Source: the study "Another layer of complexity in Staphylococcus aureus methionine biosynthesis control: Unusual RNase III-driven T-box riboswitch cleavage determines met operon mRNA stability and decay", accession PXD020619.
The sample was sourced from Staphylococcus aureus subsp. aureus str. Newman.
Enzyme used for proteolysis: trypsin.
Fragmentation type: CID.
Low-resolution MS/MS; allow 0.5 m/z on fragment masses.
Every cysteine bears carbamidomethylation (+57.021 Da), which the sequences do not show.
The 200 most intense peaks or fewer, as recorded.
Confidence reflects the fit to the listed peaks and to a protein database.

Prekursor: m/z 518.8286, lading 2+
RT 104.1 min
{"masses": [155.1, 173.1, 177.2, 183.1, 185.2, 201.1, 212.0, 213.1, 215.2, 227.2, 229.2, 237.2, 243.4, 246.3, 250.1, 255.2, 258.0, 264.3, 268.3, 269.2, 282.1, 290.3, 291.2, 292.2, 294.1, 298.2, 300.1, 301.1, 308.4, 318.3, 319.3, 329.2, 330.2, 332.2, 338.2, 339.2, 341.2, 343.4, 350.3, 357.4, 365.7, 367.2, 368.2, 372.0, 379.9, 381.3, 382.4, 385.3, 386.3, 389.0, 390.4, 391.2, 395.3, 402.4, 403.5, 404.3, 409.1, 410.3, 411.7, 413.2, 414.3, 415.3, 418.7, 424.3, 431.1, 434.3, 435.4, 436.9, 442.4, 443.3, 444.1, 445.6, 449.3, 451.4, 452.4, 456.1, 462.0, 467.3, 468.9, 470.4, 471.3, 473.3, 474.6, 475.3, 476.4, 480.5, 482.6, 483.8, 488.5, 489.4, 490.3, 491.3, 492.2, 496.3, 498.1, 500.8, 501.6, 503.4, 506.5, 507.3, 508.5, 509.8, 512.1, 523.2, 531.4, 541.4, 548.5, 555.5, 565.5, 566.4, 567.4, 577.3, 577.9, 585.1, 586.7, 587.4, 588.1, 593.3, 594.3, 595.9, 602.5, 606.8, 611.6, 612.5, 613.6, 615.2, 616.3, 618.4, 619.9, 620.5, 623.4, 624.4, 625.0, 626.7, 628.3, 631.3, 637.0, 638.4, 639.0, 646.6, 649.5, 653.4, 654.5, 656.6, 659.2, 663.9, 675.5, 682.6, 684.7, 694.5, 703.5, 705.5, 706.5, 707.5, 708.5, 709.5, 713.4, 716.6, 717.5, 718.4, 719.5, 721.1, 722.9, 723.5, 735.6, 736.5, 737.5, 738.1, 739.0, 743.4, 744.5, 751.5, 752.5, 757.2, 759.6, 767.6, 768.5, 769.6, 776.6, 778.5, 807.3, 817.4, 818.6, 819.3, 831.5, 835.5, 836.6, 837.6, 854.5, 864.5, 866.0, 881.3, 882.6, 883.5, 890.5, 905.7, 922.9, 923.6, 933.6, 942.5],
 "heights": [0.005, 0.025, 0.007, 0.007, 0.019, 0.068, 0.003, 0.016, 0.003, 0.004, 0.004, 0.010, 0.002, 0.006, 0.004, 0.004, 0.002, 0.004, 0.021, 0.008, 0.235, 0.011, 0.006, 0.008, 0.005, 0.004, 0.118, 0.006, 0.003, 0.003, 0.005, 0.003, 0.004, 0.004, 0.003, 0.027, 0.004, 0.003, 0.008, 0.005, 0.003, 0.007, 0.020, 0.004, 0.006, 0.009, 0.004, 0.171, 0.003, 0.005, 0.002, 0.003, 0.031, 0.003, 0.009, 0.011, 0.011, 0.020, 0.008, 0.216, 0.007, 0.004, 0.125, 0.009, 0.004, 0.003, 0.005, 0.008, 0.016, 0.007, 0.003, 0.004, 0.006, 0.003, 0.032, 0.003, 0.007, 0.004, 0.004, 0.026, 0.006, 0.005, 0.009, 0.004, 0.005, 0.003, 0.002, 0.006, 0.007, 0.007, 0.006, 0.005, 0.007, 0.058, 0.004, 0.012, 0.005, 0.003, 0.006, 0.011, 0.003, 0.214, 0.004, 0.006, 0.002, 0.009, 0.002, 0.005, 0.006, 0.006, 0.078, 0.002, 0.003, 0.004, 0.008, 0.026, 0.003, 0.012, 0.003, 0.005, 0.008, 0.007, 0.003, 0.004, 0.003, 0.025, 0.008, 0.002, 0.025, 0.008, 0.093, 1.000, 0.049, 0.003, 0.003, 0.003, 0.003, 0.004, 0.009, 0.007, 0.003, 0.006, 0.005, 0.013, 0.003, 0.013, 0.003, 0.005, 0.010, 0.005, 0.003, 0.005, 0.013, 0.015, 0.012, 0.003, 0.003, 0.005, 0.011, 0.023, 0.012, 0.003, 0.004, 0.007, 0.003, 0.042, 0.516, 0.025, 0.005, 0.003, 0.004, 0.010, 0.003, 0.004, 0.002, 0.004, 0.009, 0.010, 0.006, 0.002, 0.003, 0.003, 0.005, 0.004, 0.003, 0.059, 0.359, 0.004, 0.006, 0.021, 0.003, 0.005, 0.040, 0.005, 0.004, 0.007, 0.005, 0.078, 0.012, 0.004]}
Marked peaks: 624.4 -> y6, 737.5 -> y7, 836.6 -> y8, 282.1 -> b3-H2O, 413.2 -> b4, 509.8 -> precursor-H2O++, 385.3 -> a4, 418.7 -> y8++, 300.1 -> b3, 923.6 -> y9, 567.4 -> y5, 201.1 -> b2, 496.3 -> y4, 882.6 -> b9, 452.4 -> b5-H2O, 395.3 -> b4-H2O, 470.4 -> b5, 173.1 -> a2, 864.5 -> b9-H2O, 268.3 -> y2, 414.3 -> b4 isotope, 471.3 -> b5 isotope, 883.5 -> b9 isotope, 837.6 -> y8 isotope
Peptide call: LSVLGADLLK(+8.01)
Probability correct: 0.99
Chemical formula: C41[13C]6H85N9[15N]2O14
Calculated mass: 1035.6419 Da
Matched intensity: 72%
Bond coverage: 8 of 9
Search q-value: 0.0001
From protein: Methionyl-tRNA formyltransferase (fmt, A6QGB6)
Location: 168-177
Protein's organism: Staphylococcus aureus
Order not shown by the fragments: D7-L8